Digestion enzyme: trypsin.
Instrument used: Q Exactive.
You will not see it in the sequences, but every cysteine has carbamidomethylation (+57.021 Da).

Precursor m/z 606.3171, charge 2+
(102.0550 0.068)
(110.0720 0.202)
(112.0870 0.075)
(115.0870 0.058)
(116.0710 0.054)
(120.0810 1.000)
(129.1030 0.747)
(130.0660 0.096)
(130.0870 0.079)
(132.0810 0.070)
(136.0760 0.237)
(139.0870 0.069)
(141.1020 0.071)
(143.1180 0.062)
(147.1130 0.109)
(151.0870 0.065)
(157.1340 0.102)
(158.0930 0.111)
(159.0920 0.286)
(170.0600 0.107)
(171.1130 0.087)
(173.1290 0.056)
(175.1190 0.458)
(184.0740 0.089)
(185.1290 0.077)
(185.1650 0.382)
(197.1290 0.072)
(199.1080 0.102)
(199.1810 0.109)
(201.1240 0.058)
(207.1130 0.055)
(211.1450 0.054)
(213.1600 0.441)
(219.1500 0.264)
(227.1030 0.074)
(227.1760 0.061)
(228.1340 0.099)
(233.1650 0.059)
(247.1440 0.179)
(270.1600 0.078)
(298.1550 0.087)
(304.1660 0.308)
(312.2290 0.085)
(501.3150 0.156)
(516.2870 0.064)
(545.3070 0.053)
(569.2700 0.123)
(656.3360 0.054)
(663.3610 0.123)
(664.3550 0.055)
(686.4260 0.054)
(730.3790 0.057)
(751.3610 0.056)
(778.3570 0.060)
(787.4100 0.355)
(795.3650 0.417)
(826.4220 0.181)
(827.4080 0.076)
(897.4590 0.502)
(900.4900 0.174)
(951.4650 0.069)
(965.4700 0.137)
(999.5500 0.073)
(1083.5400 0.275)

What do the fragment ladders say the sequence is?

The precursor's neutral mass is 1210.620 Da, given m/z 606.3171 and charge 2+.

y series, reading in from the C-terminus, initial value water plus a proton (19.018):
y1 175.1190: +156.1012 = R
y? 516.2870: +341.1680 = unidentified residues
y? 663.3610: +147.0740 = F
y? 826.4220: +163.0610 = Y
y? 897.4590: +71.0370 = A
y? 1083.5400: +186.0810 = W
Delta (MH+ - last y): 128.09 = K

Result: KWAYF[341.1680 Da]R, incomplete where a mass is shown.

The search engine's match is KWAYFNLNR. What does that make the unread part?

341.1680 Da is NLN, whose residues add up to 341.170.
Its calculated mass is 1210.625 Da, and the precursor gives 1210.620.

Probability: 99%
Peak labels:
* 175.12 = y1
* 516.29 = y4
* 663.36 = y5
* 826.42 = y6
* 897.46 = y7
* 1083.54 = y8
* 158.09 = y1-NH3
* 298.16 = b2-NH3
* 112.09 = R-NH3 immonium
* 120.08 = F immonium
* 136.08 = Y immonium
* 159.09 = W immonium